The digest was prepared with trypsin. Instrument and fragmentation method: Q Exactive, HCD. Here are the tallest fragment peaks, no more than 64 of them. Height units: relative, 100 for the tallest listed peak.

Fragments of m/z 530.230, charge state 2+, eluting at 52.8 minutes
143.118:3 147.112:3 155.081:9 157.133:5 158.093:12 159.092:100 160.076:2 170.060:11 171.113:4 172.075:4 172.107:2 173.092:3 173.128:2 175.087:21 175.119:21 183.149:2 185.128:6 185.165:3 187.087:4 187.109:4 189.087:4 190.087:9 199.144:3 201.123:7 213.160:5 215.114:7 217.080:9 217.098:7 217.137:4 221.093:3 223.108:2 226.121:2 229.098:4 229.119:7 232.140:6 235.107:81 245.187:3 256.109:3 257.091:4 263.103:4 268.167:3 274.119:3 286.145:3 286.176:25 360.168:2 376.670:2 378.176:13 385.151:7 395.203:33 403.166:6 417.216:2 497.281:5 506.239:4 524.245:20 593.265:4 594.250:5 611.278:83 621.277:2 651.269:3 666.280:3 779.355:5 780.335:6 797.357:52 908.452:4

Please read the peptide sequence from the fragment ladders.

With m/z 530.230 and charge 2+, the precursor has a neutral mass of 1058.445 Da.

Series: y; read from: C-terminus; start: water plus a proton (19.018):
y1 175.119: +156.101 = R
y2 232.140: +57.021 = G
y3 395.203: +163.063 = Y
y4 524.245: +129.042 = E
y5 611.278: +87.033 = S
y6 797.357: +186.079 = W
The last y ion falls 262.10 short of MH+, which corresponds to a gap that could be D + F, or M + M

Result: <262.10>WSEYGR, incomplete where a mass is shown.

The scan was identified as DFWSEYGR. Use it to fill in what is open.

Gap 262.10 -> DF (262.095)
The whole peptide comes to 1058.446 Da, against 1058.445 measured.

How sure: 0.99
Identified fragments: 158.093 y1-NH3 | 159.092 immonium W | 175.119 y1 | 189.087 internal-SE-CO | 215.114 y2-NH3 | 217.080 internal-SE | 221.093 internal-YG | 232.140 y2 | 235.107 a2 | 256.109 internal-WS-H2O | 263.103 b2 | 274.119 internal-WS | 378.176 y3-NH3 | 395.203 y3 | 506.239 y4-H2O | 524.245 y4 | 593.265 y5-H2O | 594.250 y5-NH3 | 611.278 y5 | 780.335 y6-NH3 | 797.357 y6